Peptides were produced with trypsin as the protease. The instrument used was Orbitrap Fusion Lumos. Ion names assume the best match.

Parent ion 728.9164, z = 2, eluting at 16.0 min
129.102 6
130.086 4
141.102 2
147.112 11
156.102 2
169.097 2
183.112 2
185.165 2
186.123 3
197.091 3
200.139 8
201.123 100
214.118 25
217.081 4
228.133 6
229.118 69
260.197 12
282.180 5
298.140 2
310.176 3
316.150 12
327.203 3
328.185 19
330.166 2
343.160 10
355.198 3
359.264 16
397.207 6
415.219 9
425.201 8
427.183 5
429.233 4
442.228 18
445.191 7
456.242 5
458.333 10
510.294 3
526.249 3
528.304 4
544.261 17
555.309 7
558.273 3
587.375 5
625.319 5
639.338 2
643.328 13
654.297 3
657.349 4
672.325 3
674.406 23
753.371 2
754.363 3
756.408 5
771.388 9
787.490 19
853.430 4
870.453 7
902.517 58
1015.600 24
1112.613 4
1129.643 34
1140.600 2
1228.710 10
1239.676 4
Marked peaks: 147.112 -> y1 +K, 260.197 -> y2 +I, 359.264 -> y3 +V, 458.333 -> y4 +V, 587.375 -> y5 +E, 674.406 -> y6 +S, 787.490 -> y7 +I, 902.517 -> y8 +D, 1015.600 -> y9 +I, 1129.643 -> y10 +N, 1228.710 -> y11 +V, 229.118 -> b2 +DI, 328.185 -> b3 +V, 442.228 -> b4 +N, 555.309 -> b5 +I, 870.453 -> b8 +DIS, 129.102 -> y1-18, 130.086 -> y1-17, 1112.613 -> y10-17, 310.176 -> b3-18, 425.201 -> b4-17, 853.430 -> b8-17, 201.123 -> a2, 186.123 -> internal VN-28, 200.139 -> internal NI-28, 214.118 -> internal VN, 217.081 -> internal SE, 228.133 -> internal NI, 298.140 -> internal DIS-18, 316.150 -> internal DIS, 327.203 -> internal IVN, 330.166 -> internal ISE, 343.160 -> internal NID, 415.219 -> internal SEVV, 429.233 -> internal IDIS, 445.191 -> internal DISE, 456.242 -> internal NIDI
Top hit: DIVNIDISEVVIK
Probability: 0.99
Alternative assignments: none
Formula: C65H113N15O22
Calculated monoisotopic mass: 1455.8185 Da
Matched intensity: 83%